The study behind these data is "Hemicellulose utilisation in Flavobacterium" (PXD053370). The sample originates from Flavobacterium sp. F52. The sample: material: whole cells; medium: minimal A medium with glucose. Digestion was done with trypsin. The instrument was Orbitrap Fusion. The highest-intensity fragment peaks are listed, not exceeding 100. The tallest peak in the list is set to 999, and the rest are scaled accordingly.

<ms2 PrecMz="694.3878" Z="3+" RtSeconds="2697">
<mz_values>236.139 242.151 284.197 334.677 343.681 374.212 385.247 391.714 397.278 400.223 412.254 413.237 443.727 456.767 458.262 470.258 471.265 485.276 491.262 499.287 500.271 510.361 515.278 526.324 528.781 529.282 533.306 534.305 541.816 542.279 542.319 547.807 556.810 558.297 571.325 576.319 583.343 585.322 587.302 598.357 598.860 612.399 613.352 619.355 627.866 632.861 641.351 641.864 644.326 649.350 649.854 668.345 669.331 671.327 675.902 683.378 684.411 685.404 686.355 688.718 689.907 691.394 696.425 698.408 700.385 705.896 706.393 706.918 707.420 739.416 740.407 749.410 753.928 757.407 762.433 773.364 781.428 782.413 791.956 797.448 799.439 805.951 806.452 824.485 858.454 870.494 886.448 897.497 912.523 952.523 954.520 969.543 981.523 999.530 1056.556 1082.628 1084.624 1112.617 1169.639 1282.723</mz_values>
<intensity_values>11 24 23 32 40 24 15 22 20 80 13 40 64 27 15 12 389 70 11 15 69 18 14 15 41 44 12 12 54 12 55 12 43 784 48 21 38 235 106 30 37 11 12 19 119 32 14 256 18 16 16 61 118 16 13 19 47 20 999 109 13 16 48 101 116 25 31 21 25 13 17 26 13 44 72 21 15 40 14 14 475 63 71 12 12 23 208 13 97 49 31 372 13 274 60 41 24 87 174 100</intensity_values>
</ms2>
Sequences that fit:
* SKEELIGEIIGLLQSPAQR (confidence 99%)
PTMs: none; Chemical formula: C91H157N25O30; Monoisotopic mass: 2080.1528 Da; Precursor mass error: -5.4 ppm; Backbone bonds with an ion: 12 of 18; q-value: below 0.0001; Source protein: Large ribosomal subunit protein uL10 (rplJ, A0A1G5K907); Residues: 131-149; Order not shown by the fragments: S1-L5, A17-R19
Peak identities: y4^2 at 236.139, LQ internal at 242.151, LIG internal at 284.197, y6-H2O^2 at 334.677, y6^2 at 343.681, y3 at 374.212, y7-NH3^2 at 391.714, IIGL internal at 397.278, y7^2 at 400.223, GLLQ internal at 412.254, ELIG internal at 413.237, b8^2 at 443.727, y8^2 at 456.767, y4 at 471.265, y9^2 at 485.276, b9-H2O^2 at 491.262, b9^2 at 500.271, y10-NH3^2 at 533.306, y10^2 at 541.816, y10^2 iso1 at 542.319, b10-H2O^2 at 547.807, b10^2 at 556.810, y5 at 558.297, b11-H2O^2 at 576.319, b11^2 at 585.322, b5 at 587.302, y11^2 at 598.357, y11^2 iso1 at 598.860, b12-H2O^2 at 632.861, b12^2 at 641.864, y6-H2O at 668.345, y6-NH3 at 669.331, y6 at 686.355, parent-NH3^3 at 688.718, y13^2 at 691.394, b13^2 at 698.408, b6 at 700.385, y14-NH3^2 at 739.416, b14-NH3^2 at 753.928, b7 at 757.407, b14^2 at 762.433, y7-H2O at 781.428, y7-NH3 at 782.413, y7 at 799.439, b15^2 at 805.951, b15^2 iso1 at 806.452, a8 at 858.454, b8 at 886.448, y8 at 912.523, y9-NH3 at 952.523, y9 at 969.543, b9-H2O at 981.523, b9 at 999.530, y10 at 1082.628, a10 at 1084.624, b10 at 1112.617, b11 at 1169.639, b12 at 1282.723